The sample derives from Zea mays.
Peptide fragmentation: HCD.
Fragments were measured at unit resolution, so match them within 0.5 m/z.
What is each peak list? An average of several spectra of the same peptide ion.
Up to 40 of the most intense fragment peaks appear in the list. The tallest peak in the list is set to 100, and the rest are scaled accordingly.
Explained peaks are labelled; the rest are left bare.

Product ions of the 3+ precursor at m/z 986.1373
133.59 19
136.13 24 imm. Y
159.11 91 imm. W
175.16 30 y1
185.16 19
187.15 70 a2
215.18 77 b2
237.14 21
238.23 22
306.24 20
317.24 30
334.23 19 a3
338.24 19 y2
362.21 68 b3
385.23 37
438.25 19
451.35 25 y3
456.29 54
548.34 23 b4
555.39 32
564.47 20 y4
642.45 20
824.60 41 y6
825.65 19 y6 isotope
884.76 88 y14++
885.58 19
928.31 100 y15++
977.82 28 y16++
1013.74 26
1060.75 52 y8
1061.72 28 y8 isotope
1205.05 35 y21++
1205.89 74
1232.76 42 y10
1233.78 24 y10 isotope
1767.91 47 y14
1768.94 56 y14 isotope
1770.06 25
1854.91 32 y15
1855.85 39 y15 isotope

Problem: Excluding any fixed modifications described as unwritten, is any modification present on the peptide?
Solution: Reportable modification: yes; carbamidomethylation on C14.

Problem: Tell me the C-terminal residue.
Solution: R, arginine.

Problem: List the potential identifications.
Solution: DVFWPSAEAVSPYC(cam)DGDHVFLLLYR
Certainty: 99%
Lower-ranked matches: none

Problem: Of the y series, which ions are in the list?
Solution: y1, y2, y3, y4, y6, y8, y10, y14, y15, y16 and y21.